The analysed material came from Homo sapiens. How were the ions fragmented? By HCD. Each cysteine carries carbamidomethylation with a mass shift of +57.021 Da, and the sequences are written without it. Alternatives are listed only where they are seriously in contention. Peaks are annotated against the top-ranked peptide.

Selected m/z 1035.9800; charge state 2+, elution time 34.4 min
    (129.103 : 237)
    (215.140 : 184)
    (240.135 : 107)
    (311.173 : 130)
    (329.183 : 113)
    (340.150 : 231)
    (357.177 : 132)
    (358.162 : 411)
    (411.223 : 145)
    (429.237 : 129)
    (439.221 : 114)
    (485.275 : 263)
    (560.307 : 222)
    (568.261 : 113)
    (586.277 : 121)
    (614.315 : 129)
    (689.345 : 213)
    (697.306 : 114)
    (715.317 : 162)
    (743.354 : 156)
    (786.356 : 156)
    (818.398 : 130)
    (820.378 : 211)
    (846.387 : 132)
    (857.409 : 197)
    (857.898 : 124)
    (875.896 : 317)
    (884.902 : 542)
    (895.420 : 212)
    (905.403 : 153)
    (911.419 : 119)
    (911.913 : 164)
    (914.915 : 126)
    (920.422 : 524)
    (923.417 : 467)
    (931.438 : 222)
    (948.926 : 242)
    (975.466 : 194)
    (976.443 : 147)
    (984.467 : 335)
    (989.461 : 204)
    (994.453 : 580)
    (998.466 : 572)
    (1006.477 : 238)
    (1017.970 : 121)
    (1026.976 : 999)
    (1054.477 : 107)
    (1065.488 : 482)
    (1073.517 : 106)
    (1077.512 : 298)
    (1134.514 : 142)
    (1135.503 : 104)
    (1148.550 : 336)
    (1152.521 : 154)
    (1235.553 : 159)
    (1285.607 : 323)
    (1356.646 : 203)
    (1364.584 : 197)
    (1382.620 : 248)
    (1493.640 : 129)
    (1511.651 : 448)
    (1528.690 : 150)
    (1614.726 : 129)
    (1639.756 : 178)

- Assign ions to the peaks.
  - 560.307: y(6)
- 689.345: y(7) +E
- 818.398: y(8) +E
- 1006.477: y(10) +ST
- 1077.512: y(11) +A
- 1148.550: y(12) +A
- 1285.607: y(13) +H
- 1356.646: y(14) +A
- 743.354: y(15)²⁺ +E
- 1614.726: y(16) +E
- 857.409: y(17)²⁺ +V
- 914.915: y(18)²⁺ +D
- 358.162: b(3) +ELD
- 586.277: b(5) +VE
- 715.317: b(6) +E
- 786.356: b(7) +A
- 923.417: b(8) +H
- 994.453: b(9) +A
- 1065.488: b(10) +A
- 1152.521: b(11) +S
- 1382.620: b(13) +TE
- 1511.651: b(14) +E
- 1639.756: b(15) +K
- 820.378: b(15)²⁺
- 884.902: b(16)²⁺ +E
- 920.422: b(17)²⁺ +A
- 948.926: b(18)²⁺ +G
- 998.466: b(19)²⁺ +V
- 989.461: y(10)-NH3
- 340.150: b(3)-H2O
- 439.221: b(4)-H2O
- 568.261: b(5)-H2O
- 697.306: b(6)-H2O
- 905.403: b(8)-H2O
- 976.443: b(9)-H2O
- 1134.514: b(11)-H2O
- 1235.553: b(12)-H2O
- 1493.640: b(14)-H2O
- 875.896: b(16)-H2O²⁺
- 911.419: b(17)-H2O²⁺
- 911.913: b(17)-NH3²⁺
- 215.140: a(2)
- 895.420: a(8)
- 1026.976: parent-H2O²⁺
- 311.173: internal-KEA-H2O
- 329.183: internal-KEA
- 357.177: internal-EAGV

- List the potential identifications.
  ELDVEEAHAASTEEKEAGVG, 99%

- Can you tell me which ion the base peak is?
  The peak at m/z 1026.976 comes from parent-H2O²⁺, that is, the whole peptide after loss of water.